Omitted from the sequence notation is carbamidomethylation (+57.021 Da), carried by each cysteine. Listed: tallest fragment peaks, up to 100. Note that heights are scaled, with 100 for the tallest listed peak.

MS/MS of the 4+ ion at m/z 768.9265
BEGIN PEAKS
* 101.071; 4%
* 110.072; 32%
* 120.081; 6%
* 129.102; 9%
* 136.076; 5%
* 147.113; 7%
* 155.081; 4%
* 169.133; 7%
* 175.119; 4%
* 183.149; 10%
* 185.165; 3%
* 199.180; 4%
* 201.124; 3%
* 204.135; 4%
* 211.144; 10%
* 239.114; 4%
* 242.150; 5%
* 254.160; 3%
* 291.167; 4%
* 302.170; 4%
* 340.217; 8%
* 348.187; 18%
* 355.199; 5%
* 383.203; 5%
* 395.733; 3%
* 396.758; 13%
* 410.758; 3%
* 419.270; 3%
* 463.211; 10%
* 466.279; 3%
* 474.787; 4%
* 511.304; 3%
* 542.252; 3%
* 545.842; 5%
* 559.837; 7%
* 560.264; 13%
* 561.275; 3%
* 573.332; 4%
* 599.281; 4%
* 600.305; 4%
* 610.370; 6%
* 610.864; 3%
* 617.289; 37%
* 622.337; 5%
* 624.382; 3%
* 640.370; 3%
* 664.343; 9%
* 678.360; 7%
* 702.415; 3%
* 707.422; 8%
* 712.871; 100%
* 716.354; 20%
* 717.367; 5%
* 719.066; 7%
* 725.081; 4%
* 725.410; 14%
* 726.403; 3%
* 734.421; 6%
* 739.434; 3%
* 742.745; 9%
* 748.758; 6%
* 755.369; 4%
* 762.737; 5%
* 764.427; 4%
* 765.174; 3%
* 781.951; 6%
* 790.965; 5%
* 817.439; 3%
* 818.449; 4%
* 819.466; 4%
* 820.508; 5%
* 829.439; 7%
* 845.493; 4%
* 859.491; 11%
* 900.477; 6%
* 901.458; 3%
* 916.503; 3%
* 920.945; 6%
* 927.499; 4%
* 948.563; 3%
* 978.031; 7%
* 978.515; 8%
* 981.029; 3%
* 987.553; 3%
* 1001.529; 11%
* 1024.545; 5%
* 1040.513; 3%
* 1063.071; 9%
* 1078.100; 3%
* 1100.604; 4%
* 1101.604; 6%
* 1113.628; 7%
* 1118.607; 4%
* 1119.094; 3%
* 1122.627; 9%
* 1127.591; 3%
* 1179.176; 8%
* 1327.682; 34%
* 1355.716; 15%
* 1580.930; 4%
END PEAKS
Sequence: RPEKPVLQGLTFTLHPGTVTALVGPN[Deamidated]GSGK
Conf.: very high
Modifications: deamidation on N26
Calculated monoisotopic mass: 3071.6768 Da
Precursor mass error: +0.0 ppm
Matched intensity: 55%
Backbone bonds with an ion: 23 of 29
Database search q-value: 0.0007
Organism: Mus musculus
Residues the ladder does not order: R1-P2, P5-V6, G9-L10, F12-T13, P16-T18
What each peak is: 101.071 -> immonium Q, 110.072 -> immonium H, 120.081 -> immonium F, 129.102 -> y1-18, 147.113 -> y1, 155.081 -> internal PG, 201.124 -> internal TV, 204.135 -> y2, 242.150 -> internal LQ, 254.160 -> b2, 291.167 -> y3, 302.170 -> internal TVT, 348.187 -> y4, 355.199 -> internal PEK, 383.203 -> b3, 410.758 -> b7^2, 463.211 -> y5, 466.279 -> b8-17^2, 474.787 -> b8^2, 511.304 -> b4, 542.252 -> y6-18, 559.837 -> b10^2, 560.264 -> y6, 573.332 -> b15^3, 599.281 -> y7-18, 610.370 -> b11^2, 617.289 -> y7, 678.360 -> y15^2, 707.422 -> b6, 716.354 -> y8, 725.081 -> b20^3, 725.410 -> b13-18^2, 734.421 -> b13^2, 748.758 -> b21^3, 764.427 -> p-18^4, 781.951 -> b14-18^2, 790.965 -> b14^2, 819.466 -> b23^3, 820.508 -> b7, 829.439 -> y9, 859.491 -> b15^2, 900.477 -> y10, 927.499 -> y19^2, 948.563 -> b8, 978.031 -> y20^2, 1001.529 -> y11, 1063.071 -> y22^2, 1078.100 -> b20-18^2, 1100.604 -> y12, 1101.604 -> y12+i, 1113.628 -> b21-18^2, 1122.627 -> b21^2, 1179.176 -> b22^2, 1355.716 -> y15, 1580.930 -> b14

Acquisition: Taxon: Mus musculus. Sample conditions: genotype: wild type; material: spleen; extract: integral membrane fraction (carbonate-extracted); time: adult. Cleaved with trypsin.